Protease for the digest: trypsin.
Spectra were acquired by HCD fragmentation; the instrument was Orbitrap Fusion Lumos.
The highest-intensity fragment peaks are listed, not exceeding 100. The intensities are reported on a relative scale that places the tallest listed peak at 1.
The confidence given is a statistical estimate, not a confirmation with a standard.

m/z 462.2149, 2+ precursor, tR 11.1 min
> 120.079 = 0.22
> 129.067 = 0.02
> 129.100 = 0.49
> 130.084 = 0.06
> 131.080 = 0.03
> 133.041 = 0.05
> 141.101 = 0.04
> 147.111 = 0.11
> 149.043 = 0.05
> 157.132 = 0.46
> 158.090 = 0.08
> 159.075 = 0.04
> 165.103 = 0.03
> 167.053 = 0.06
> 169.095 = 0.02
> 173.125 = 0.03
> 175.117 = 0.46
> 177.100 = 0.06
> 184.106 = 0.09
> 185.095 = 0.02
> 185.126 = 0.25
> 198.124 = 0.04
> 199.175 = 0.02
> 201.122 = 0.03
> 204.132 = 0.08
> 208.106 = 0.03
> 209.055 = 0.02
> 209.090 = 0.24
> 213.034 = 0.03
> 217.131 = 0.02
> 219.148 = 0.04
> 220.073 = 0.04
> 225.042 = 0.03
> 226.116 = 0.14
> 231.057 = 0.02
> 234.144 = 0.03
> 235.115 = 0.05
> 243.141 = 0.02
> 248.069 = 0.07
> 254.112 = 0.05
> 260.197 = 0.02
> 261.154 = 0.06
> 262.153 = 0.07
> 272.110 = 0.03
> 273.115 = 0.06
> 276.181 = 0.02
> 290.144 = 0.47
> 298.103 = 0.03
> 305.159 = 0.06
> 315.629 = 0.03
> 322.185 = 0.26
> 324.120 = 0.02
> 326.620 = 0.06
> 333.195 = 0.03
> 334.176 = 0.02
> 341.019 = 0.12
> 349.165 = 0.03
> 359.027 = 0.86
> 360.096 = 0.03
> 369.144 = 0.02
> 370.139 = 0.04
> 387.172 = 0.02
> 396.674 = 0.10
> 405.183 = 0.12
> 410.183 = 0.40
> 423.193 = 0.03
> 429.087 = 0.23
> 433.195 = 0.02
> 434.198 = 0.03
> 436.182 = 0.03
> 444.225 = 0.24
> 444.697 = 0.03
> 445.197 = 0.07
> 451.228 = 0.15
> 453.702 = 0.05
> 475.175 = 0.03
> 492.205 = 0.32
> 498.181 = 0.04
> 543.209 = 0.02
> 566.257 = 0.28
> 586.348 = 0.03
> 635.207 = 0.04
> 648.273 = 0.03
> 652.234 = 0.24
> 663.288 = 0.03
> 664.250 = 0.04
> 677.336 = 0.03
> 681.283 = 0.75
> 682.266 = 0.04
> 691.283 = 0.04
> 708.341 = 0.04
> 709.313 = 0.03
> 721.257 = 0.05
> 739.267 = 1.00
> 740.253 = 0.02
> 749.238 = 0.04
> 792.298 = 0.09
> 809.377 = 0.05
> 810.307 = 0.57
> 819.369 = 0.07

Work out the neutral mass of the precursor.
Mass (neutral) 922.415 Da, computed as (m/z − 1.00728) × 2.

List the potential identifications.
NKDDEFR
Est. probability: 0.99

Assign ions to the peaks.
y5 681.283
y1 175.117
y4 566.257
y2 322.185
F immonium 120.079
y3 451.228
b2-NH3 226.116
y6-NH3++ 396.674
y1-NH3 158.090
y2-NH3 305.159
y6 809.377
precursor-NH3++ 453.702
y5-NH3 664.250
y3-NH3 434.198
b2 243.141
Probable co-eluting peptide: LASC(cam)SDDR (2+, m/z 462.20): b2 185.126, y2 290.144, y4 492.205, y5 652.234, y6 739.267, y7 810.307